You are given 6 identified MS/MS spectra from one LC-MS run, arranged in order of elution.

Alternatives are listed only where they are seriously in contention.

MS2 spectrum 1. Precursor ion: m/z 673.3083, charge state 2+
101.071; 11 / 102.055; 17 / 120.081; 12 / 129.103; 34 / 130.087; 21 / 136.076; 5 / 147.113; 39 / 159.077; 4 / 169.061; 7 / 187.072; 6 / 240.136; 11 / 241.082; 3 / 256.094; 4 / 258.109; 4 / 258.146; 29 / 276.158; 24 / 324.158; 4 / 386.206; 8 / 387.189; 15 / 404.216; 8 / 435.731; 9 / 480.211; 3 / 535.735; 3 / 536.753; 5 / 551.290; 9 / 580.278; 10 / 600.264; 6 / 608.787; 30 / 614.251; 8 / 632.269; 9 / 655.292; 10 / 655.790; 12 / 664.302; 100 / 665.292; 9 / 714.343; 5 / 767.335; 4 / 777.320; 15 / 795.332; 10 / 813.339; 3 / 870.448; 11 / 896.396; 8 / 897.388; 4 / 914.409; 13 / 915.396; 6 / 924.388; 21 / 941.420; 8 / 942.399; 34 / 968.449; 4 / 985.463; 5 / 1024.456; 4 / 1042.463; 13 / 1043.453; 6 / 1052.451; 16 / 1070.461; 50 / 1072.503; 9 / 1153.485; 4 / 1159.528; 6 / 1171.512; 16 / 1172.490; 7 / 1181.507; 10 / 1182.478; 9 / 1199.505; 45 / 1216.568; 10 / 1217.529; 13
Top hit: EGSSDRYFQEK (prob. 0.99)
Modifications: none | Precursor error: +5.5 ppm | Bond coverage: 9 of 10 | From protein: Inosine-5'-monophosphate dehydrogenase (guaB, A0A4P6HQZ5) | Order not fixed by the main ion series: S4-D5
Fragment assignments:
ion	m/z
y1	147.113
y2	276.158
y3	404.216
y4	551.290
y5	714.343
y6	870.448
y6(2+)	435.731
y8	1072.503
y8(2+)	536.753
y9(2+)	580.278
y10	1216.568
y10(2+)	608.787
b2	187.072
b6	632.269
b7	795.332
b8	942.399
b9	1070.461
b9(2+)	535.735
b10	1199.505
b10(2+)	600.264
y1-H2O	129.103
y1-NH3	130.087
y2-H2O	258.146
y3-H2O	386.206
y3-NH3	387.189
y7-NH3	968.449
b2-H2O	169.061
b3-H2O	256.094
b6-H2O	614.251
b7-H2O	777.320
b8-H2O	924.388
b9-H2O	1052.451
b10-H2O	1181.507
b10-NH3	1182.478
a1	102.055
a2	159.077
a7	767.335
a8	914.409
a9	1042.463
a10	1171.512
precursor-H2O(2+)	664.302
QE internal	258.109
Q immonium	101.071
F immonium	120.081
Y immonium	136.076

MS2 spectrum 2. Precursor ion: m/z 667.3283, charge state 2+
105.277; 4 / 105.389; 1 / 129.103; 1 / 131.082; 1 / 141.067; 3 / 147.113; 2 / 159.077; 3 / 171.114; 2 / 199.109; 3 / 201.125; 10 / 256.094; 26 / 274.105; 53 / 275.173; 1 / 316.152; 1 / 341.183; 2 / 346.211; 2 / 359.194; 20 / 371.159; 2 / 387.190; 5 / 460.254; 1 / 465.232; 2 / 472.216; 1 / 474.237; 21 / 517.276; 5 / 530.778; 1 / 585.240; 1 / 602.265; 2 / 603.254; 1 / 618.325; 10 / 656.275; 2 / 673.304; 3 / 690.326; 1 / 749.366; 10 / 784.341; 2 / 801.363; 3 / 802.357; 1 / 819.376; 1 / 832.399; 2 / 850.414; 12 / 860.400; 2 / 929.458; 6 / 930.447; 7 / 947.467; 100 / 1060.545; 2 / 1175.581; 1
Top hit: ASDIPTMTGNAQK (prob. 0.99)
Modifications: none | Precursor error: +5.8 ppm | Bond coverage: 11 of 12 | From protein: L-threonine dehydrogenase (C3Y92_00550, A0A4P6HFU0) | Order not fixed by the main ion series: A1-S2
Fragment assignments:
ion	m/z
y1	147.113
y2	275.173
y3	346.211
y4	460.254
y5	517.276
y6	618.325
y7	749.366
y8	850.414
y9	947.467
y9(2+)	474.237
y10	1060.545
y10(2+)	530.778
y11	1175.581
b2	159.077
b3	274.105
b4	387.190
y1-H2O	129.103
y8-H2O	832.399
y9-H2O	929.458
y9-NH3	930.447
y9-H2O(2+)	465.232
b2-H2O	141.067
b3-H2O	256.094
a2	131.082
a4	359.194
PT-CO internal	171.114
PT internal	199.109
SDI internal	316.152
PTMTGN internal	602.265

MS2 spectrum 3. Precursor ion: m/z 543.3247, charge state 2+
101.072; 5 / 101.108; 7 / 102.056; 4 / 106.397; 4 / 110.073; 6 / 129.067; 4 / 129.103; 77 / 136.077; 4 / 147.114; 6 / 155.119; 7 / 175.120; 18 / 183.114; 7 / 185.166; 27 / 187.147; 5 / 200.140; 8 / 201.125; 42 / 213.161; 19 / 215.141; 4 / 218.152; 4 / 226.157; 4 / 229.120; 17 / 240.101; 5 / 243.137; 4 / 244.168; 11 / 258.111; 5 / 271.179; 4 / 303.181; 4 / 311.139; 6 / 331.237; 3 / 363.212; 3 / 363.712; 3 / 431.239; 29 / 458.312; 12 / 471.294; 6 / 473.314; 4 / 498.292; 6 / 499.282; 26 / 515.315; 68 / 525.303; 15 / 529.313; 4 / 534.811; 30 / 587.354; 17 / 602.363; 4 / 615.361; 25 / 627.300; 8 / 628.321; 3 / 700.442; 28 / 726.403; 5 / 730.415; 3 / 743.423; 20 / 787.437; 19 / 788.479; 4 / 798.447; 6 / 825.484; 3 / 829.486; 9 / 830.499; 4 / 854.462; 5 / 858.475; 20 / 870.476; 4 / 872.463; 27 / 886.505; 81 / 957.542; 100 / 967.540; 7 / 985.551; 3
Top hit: KAGELEAVLR (prob. 0.99)
Modifications: none | Precursor error: +9.9 ppm | Bond coverage: 8 of 9 | From protein: Triosephosphate isomerase (tpiA, A0A4P6HK28) | Order not fixed by the main ion series: A7-V8
Fragment assignments:
ion	m/z
y1	175.120
y4	458.312
y5	587.354
y6	700.442
y7	829.486
y8	886.505
y9	957.542
b2	200.140
b5	499.282
b6	628.321
b8	798.447
y2-NH3	271.179
b2-NH3	183.114
a1	101.108
a5	471.294
precursor-NH3(2+)	534.811
AGE-H2O internal	240.101
AGE internal	258.111
E immonium	102.056
Likely co-fragmented peptide: DLAGQEAAIAK, charge 2, m/z 543.80; its peaks: y1 147.114, y2 218.152, b2 229.120, y3 331.237, y5 473.314, y7 730.415, y8 787.437, y9 858.475

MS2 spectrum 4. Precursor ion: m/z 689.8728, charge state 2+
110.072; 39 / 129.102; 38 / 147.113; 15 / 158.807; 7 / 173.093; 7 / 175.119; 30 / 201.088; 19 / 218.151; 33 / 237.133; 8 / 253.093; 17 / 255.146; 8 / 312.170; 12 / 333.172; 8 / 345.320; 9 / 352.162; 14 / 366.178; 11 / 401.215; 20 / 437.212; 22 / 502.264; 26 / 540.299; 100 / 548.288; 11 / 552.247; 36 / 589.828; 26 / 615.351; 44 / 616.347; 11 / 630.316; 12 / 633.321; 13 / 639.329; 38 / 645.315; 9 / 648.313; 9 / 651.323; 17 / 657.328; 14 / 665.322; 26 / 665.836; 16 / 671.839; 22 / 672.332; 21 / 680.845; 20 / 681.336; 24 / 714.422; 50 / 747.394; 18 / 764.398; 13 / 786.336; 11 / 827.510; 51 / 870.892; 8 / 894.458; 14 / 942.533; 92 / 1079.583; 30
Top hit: AEVHDIVLTPER (prob. 0.99)
Modifications: none | Precursor error: +4.2 ppm | Bond coverage: 9 of 11 | From protein: Peptidoglycan-binding protein (C3Y92_16960, A0A4P6HNM3) | Order not fixed by the main ion series: A1-E2, P10-E11
Fragment assignments:
ion	m/z
y1	175.119
y3	401.215
y4	502.264
y5	615.351
y6	714.422
y7	827.510
y8	942.533
y9	1079.583
y9(2+)	540.299
y10(2+)	589.828
b2	201.088
b4	437.212
b5	552.247
b6	665.322
b6(2+)	333.172
b7	764.398
a2	173.093
VH internal	237.133
HD internal	253.093
VHD internal	352.162
EVH internal	366.178
H immonium	110.072

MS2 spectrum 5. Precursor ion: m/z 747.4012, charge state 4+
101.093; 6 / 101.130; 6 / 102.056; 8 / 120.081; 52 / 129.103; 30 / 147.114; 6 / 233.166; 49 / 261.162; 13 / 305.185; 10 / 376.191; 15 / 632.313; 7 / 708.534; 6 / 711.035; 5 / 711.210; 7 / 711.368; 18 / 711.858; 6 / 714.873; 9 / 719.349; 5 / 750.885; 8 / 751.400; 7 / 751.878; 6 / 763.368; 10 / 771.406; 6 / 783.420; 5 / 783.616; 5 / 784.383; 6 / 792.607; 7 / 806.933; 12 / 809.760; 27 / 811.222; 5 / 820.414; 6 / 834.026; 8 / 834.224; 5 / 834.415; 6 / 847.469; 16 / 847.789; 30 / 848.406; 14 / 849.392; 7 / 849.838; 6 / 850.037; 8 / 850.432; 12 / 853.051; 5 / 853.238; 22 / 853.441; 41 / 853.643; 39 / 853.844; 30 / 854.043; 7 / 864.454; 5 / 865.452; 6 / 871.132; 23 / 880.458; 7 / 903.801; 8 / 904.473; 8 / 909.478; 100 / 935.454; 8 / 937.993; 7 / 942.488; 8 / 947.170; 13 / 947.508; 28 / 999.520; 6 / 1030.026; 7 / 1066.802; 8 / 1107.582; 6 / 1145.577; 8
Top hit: FLDAIGRPELFDALANRDDWQLIAAR (prob. 0.90)
Modifications: none | Precursor error: +9.9 ppm | Bond coverage: 12 of 25 | From protein: Pyridine nucleotide-disulfide oxidoreductase (C3Y92_19830, A0A4P6HQF6) | Order not fixed by the main ion series: G6-R7, P8-E9, A15-R26
Fragment assignments:
ion	m/z
y12(2+)	714.873
y13(2+)	771.406
y14(2+)	806.933
y15(2+)	864.454
y16(2+)	937.993
y19(2+)	1107.582
y21(3+)	809.760
y22(3+)	847.469
y23(3+)	871.132
y24(3+)	909.478
y25(3+)	947.170
b2	261.162
b3	376.191
b9	999.520
a2	233.166
E immonium	102.056
F immonium	120.081
y25(3+) M+1	947.508

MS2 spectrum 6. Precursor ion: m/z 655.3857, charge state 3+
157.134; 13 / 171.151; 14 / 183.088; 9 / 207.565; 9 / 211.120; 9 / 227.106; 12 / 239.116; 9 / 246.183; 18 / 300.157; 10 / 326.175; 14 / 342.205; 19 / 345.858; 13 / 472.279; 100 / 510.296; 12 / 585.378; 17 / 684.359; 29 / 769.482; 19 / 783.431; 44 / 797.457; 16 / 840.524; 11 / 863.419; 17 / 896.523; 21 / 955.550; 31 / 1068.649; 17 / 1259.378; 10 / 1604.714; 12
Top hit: VVEDQLVLLDAIALPEVK (prob. 0.90)
Modifications: none | Precursor error: +5.7 ppm | Bond coverage: 8 of 17 | From protein: Large ribosomal subunit protein uL4 (rplD, A0A4V0YR38) | Order not fixed by the main ion series: V1-L6, I12-L14, P15-E16, V17-K18
Fragment assignments:
ion	m/z
y2	246.183
y4	472.279
y7	769.482
y8	840.524
y9	955.550
y10	1068.649
b6	684.359
b7	783.431
b8	896.523
a2	171.151
PE internal	227.106
LDA internal	300.157
PEV internal	326.175
LLD internal	342.205

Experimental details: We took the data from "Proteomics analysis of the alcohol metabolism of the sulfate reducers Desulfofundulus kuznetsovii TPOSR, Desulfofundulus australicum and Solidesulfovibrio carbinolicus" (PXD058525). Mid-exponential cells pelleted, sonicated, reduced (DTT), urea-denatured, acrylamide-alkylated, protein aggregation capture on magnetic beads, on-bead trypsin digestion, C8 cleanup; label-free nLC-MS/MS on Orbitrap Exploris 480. Conditions of this sample: material: cells; genotype: wild type; treatment: electron donor: ethanol; dose: 20 mM; medium: sulfate basal medium with cobalt and vitamin B12; time: mid-exponential phase. The digest was prepared with trypsin. Note that the data were acquired on Orbitrap Exploris 480 with HCD fragmentation.